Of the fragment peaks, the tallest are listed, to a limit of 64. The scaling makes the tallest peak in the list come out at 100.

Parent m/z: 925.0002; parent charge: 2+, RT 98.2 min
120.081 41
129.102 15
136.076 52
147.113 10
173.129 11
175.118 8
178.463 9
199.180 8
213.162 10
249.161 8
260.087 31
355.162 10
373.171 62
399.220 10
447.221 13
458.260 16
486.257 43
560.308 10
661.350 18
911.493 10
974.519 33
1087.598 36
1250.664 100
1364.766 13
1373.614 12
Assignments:
* 147.113 = y_1
* 447.221 = y_4
* 560.308 = y_5
* 661.350 = y_6
* 974.519 = y_9
* 1087.598 = y_10
* 1250.664 = y_11
* 373.171 = b_4
* 486.257 = b_5
* 129.102 = y_1-H2O
* 355.162 = b_4-H2O
* 173.129 = a_2
* 458.260 = a_5
* 260.087 = int SGD
* 136.076 = Imm-Y
Possible identities:
- LSGDLIYLDVVTLEGNK: 99%
Molecular formula: C83H137N19O28; Theoretical neutral mass: 1847.9880 Da; Error: -1.2 ppm; Intensity explained: 78%; Bonds covered: 9 of 16; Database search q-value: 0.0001; Species: Solanum lycopersicum; Stretches of unproven order: L1-D4, D9-V11, E14-N16

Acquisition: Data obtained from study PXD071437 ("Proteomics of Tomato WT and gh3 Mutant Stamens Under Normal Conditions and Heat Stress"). The sample analysed here came from Solanum lycopersicum. Recorded for this sample: strain: Micro-Tom; material: stamens from 10 mm floral buds. Digestion of the proteins employed trypsin. The instrument in this experiment was Q Exactive.